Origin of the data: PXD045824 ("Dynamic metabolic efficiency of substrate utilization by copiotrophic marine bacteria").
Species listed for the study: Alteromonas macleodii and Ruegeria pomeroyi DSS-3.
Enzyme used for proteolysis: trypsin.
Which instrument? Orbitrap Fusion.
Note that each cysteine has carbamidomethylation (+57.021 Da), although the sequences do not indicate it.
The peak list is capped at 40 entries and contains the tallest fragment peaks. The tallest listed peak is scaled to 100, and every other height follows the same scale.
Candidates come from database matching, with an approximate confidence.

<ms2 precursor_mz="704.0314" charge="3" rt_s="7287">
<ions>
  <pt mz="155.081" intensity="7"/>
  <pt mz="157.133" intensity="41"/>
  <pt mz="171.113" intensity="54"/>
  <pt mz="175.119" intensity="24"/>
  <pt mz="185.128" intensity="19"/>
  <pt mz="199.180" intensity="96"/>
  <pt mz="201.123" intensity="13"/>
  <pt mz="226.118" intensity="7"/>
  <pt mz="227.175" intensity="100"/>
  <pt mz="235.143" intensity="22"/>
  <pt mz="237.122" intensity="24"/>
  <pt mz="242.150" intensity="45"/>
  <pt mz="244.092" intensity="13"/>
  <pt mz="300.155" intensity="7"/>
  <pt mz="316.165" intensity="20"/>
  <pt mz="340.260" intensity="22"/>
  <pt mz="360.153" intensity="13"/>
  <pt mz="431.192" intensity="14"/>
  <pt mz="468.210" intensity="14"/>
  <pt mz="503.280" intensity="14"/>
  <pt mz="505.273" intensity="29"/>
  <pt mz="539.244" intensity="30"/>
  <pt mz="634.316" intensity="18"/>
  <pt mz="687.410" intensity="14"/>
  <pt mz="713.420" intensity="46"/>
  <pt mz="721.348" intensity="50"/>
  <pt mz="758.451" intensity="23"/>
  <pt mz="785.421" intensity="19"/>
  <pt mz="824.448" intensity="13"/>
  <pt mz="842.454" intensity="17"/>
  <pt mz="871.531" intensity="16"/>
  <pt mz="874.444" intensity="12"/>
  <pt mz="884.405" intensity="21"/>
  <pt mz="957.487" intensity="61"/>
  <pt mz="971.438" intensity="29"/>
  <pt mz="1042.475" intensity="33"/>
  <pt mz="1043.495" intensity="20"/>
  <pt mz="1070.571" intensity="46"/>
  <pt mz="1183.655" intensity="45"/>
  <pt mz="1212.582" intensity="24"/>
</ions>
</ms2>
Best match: AVAIDPFAIGIASYSETGTAR - 0.99
Chemical formula: C94H148N24O31
Calculated monoisotopic mass: 2109.0742 Da
Matched intensity: 35%
Cleavages seen: 11 of 20
Protein match: OmpA domain protein (SPO0055, Q5LWK2)
Protein's organism: Ruegeria pomeroyi
Fragment assignments: [(171.11, "b2"), (175.12, "y1"), (242.15, "b3"), (300.16, "int. AID"), (316.17, "int. PFA"), (360.15, "int. DPF"), (431.19, "int. DPFA"), (505.27, "y5"), (634.32, "y6"), (721.35, "y7"), (785.42, "b8"), (884.41, "y8"), (971.44, "y9"), (1042.48, "y10"), (1212.58, "y12")]